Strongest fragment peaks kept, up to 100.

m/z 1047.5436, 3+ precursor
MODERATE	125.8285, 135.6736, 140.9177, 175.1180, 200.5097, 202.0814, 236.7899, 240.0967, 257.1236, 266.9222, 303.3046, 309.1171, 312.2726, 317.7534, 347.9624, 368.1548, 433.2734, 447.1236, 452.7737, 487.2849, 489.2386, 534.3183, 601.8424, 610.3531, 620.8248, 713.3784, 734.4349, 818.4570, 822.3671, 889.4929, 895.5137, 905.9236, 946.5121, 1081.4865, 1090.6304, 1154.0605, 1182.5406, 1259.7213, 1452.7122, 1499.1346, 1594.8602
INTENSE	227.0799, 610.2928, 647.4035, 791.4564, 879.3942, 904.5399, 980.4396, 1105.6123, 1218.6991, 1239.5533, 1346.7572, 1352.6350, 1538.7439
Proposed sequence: (+304.21)-GATISGLSNLQQQSVLGTTTGPDGNTYR (prob. 0.99)
Mods: a TMTpro tag on the N-terminus
Molecular formula: C126[13C]7H219N37[15N]2O48
Theoretical neutral mass: 3139.6070 Da
Precursor error: +0.6 ppm
Intensity explained: 67%
Backbone bonds with an ion: 19 of 27
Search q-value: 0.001
Neutral mass: 3139.609 Da
Residues the ladder does not order: G1-A2, S8-N9, S14-V15, P22-D23, G24-Y27
Matched peaks: 175.1180 y1, 610.2928 y5, 822.3671 y7, 879.3942 y8, 980.4396 y9, 1081.4865 y10, 1182.5406 y11, 1239.5533 y12, 1352.6350 y13, 1538.7439 y15, 433.2734 b2, 534.3183 b3, 647.4035 b4, 734.4349 b5, 791.4564 b6, 904.5399 b7, 1105.6123 b9, 1218.6991 b10, 1346.7572 b11, 202.0814 int. SN, 257.1236 int. QQ

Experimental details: The peptides come from proteins digested with trypsin. The measurements were made on Orbitrap Exploris 480. These are deconvoluted peaks, so an ion of higher charge, the precursor included, can appear at its 1+ m/z.